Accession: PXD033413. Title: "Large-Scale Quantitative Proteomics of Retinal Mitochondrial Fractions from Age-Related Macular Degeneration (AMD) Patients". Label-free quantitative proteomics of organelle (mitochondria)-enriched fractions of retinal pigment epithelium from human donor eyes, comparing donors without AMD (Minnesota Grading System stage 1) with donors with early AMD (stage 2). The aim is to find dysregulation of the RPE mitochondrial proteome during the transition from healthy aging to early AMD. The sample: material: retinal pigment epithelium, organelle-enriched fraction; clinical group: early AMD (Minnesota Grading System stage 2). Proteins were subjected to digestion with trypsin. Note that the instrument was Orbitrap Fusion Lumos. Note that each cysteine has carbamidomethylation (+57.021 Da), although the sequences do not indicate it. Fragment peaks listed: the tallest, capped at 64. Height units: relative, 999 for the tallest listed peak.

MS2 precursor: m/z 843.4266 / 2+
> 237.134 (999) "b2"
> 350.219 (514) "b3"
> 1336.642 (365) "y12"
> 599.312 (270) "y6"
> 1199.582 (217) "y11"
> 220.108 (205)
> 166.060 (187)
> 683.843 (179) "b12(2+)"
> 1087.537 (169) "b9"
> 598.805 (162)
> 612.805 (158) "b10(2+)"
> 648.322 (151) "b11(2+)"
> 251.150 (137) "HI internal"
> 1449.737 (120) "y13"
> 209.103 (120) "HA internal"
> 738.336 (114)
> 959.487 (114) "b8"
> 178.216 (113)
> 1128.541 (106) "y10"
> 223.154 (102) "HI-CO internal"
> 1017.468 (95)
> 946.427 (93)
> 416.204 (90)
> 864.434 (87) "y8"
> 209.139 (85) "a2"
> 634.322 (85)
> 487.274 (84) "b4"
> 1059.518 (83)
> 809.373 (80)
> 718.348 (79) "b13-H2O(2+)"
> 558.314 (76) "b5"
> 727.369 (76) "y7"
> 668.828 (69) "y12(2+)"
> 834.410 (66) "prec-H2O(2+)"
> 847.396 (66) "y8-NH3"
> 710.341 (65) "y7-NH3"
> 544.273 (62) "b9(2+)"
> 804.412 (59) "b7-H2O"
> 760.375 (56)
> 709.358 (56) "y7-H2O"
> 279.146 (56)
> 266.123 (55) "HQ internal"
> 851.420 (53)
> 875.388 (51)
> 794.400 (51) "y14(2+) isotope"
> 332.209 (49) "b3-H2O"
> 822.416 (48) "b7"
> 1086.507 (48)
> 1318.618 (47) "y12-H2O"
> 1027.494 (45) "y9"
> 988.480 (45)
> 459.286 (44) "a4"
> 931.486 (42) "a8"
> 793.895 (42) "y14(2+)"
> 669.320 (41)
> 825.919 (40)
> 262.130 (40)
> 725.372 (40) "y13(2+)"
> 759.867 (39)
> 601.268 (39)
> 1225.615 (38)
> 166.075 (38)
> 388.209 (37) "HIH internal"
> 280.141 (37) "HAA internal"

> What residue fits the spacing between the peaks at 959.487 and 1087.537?
The step is 128.050; glutamine (Q) has residue mass 128.059 and matches it.

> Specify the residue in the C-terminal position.
That is leucine or isoleucine (L/I).

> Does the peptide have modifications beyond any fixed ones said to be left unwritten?
None.

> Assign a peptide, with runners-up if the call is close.
VHIHATYHQHAASTI (very high, 99%)

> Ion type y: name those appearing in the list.
y6, y7, y8, y9, y10, y11, y12, y13 and y14.